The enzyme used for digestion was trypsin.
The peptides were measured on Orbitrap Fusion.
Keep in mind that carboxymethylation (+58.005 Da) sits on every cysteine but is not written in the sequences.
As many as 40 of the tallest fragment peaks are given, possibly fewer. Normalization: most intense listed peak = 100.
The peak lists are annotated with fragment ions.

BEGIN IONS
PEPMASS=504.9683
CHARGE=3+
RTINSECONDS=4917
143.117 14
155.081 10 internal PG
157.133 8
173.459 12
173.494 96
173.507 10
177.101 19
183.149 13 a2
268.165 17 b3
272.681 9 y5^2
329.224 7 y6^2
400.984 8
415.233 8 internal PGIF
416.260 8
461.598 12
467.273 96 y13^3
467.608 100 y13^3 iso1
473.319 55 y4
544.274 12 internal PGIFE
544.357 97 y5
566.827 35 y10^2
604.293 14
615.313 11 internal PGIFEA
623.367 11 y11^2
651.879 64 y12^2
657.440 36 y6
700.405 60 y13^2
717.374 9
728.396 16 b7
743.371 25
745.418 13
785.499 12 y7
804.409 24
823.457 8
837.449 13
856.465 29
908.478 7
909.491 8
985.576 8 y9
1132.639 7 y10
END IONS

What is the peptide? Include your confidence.
LPGIFEAQIAGLRK
Probability correct: 99%